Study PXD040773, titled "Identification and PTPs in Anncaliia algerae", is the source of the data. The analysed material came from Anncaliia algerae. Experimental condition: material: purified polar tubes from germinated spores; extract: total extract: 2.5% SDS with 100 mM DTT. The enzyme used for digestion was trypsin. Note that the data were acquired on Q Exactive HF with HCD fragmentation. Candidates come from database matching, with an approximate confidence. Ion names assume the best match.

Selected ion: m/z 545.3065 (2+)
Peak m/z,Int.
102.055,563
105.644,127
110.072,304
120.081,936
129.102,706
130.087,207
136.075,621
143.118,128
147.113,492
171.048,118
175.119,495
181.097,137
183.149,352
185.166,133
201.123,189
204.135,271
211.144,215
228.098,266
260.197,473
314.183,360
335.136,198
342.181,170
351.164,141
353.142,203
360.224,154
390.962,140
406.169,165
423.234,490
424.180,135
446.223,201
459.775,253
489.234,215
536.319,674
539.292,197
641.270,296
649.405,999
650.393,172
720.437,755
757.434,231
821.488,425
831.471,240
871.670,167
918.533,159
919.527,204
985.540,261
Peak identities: 175.119 y1+ +R; 423.234 y3+ +FT; 536.319 y4+ +I; 649.405 y5+ +L; 720.437 y6+ +A; 821.488 y7+ +T; 918.533 y8+ +P; 459.775 y8++; 353.142 b4-NH3+; 424.180 b5-NH3+; 120.081 immonium F
Best candidate: NGPTALIFTR (near certain, 99%)
Modifications: none
Precursor mass error: +0.6 ppm
Intensity explained: 39%
Bond coverage: 7 of 9
Protein's organism: Anncaliia algerae
Precursor neutral mass: 1088.598 Da
Order not fixed by the main ion series: N1-G2, F8-T9